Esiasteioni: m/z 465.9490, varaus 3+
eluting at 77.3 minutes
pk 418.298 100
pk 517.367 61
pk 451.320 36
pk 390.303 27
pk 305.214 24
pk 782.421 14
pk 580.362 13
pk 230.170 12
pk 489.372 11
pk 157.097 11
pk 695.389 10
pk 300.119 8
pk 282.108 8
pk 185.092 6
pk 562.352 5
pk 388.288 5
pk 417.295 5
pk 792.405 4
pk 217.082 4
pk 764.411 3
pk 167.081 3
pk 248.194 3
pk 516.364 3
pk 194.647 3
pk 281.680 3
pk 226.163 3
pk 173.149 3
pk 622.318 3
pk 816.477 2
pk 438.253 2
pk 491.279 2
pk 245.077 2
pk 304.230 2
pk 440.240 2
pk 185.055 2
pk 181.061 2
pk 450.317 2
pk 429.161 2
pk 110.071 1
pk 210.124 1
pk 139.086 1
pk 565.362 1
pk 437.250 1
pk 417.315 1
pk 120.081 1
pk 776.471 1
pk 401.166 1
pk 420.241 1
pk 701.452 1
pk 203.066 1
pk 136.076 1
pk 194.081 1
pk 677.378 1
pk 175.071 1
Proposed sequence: [+304.2071]-LVPSDEK[+304.2071], very strong, 99%
Molecular formula: C50[13C]14H108N10[15N]4O19
Theoretical neutral mass: 1394.8266 Da
Precursor error: -1.0 ppm
Explained intensity: 85%
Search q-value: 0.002
Order not fixed by the main ion series: none
Matched peaks:
418.30  b1
517.37  b2
451.32  y1
390.30  a1
305.21  whole tag
782.42  y4
580.36  y2
489.37  a2
157.10  internal PS-28
695.39  y3
300.12  internal PSD
282.11  internal PSD-18
185.09  internal PS
562.35  y2-18
217.08  internal DE-28
764.41  y4-18
167.08  internal PS-18
281.68  y2-18^2+
226.16  y1^2+
816.48  b5
245.08  internal DE
440.24  y5^2+
185.06  internal SD-18
429.16  internal PSDE
701.45  b4
203.07  internal SD
677.38  y3-18
175.07  internal SD-28

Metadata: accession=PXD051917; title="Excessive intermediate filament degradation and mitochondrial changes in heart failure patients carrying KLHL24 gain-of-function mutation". Sample source (organism): Homo sapiens. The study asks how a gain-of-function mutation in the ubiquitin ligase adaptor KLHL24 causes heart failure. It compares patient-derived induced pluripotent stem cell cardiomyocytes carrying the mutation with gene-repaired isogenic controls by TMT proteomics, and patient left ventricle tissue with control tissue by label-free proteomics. Cleaved with trypsin. The spectra come from Orbitrap Exploris 480, and fragmentation was by HCD.